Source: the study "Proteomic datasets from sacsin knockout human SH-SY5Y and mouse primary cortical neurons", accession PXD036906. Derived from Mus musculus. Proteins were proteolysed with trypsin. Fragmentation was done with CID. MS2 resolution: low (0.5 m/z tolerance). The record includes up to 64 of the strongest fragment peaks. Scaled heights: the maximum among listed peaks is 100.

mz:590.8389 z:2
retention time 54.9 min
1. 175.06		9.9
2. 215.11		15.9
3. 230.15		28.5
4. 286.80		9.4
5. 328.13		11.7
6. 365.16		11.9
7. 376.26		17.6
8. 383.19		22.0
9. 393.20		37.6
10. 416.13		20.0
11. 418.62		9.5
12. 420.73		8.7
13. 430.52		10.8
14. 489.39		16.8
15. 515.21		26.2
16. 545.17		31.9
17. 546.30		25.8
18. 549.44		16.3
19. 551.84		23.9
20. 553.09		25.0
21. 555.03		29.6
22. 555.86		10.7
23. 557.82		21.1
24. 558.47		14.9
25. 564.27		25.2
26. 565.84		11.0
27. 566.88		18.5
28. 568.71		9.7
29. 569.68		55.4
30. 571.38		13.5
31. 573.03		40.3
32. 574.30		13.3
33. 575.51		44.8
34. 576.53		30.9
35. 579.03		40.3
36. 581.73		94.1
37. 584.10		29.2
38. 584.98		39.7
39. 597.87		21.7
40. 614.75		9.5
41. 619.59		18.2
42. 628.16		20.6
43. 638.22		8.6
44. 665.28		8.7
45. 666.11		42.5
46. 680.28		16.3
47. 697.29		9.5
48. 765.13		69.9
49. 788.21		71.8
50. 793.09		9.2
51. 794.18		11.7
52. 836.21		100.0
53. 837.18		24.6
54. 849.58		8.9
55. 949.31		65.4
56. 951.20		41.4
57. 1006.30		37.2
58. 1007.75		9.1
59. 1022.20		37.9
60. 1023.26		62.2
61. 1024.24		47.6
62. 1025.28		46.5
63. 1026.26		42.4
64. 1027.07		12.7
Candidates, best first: {"(+229.16)-YC(+57.02)LVAIGR": "99%"}
Modified residues: a TMT 6/10/11-plex tag on the N-terminus and carbamidomethylation on C2; Chemical formula: C50[13C]4H90N13[15N]O13S; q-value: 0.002; Protein match: Aryl hydrocarbon receptor nuclear translocator 2 (Arnt2, Q61324); Protein positions: 309-316; Stretches of unproven order: none
Ions assigned:
- y(4)+, 416.13
- y(5)+, 515.21
- b(2)+, 553.09
- precursor-H2O++, 581.73
- y(6)+, 628.16
- a(3)+, 638.22
- b(3)+, 666.11
- b(4)+, 765.13
- y(7)+, 788.21
- b(5)+, 836.21
- b(5)+ iso1, 837.18
- b(6)+, 949.31
- b(7)+, 1006.30